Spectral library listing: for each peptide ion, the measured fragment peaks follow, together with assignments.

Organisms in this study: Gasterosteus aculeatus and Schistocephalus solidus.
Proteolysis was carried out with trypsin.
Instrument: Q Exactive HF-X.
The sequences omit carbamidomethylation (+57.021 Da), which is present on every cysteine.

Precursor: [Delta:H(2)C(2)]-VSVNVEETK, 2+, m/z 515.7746
m/z=111.763 relInt=3
m/z=113.115 relInt=3
m/z=129.103 relInt=11 id=y1-18
m/z=130.087 relInt=5 id=y1-17
m/z=130.320 relInt=3
m/z=147.113 relInt=14 id=y1
m/z=157.134 relInt=4
m/z=167.118 relInt=5
m/z=169.097 relInt=3
m/z=185.129 relInt=100 id=a2
m/z=186.125 relInt=11 id=VN-28 internal
m/z=195.113 relInt=49 id=b2-18
m/z=213.123 relInt=68 id=b2
m/z=214.118 relInt=25 id=VN internal
m/z=214.138 relInt=8
m/z=229.117 relInt=4 id=VE internal
m/z=230.149 relInt=6 id=y2-18
m/z=248.160 relInt=33 id=y2
m/z=249.113 relInt=3
m/z=256.479 relInt=4
m/z=259.091 relInt=5 id=EE internal
m/z=266.190 relInt=3
m/z=294.182 relInt=12 id=b3-18
m/z=305.161 relInt=10
m/z=312.193 relInt=9 id=b3
m/z=313.188 relInt=7 id=VNV internal
m/z=326.133 relInt=3
m/z=327.167 relInt=6
m/z=343.162 relInt=7 id=NVE internal
m/z=358.157 relInt=3
m/z=359.193 relInt=22 id=y3-18
m/z=377.202 relInt=10 id=y3
m/z=426.235 relInt=19 id=b4
m/z=442.233 relInt=4 id=VNVE internal
m/z=472.206 relInt=7 id=NVEE internal
m/z=488.233 relInt=12 id=y4-18
m/z=506.242 relInt=23 id=y4
m/z=525.306 relInt=5 id=b5
m/z=605.311 relInt=16 id=y5
m/z=702.332 relInt=8 id=y6-17
m/z=719.357 relInt=39 id=y6
m/z=730.324 relInt=6
m/z=818.424 relInt=29 id=y7
m/z=905.451 relInt=4 id=y8
Confidence in the match: very likely, 90%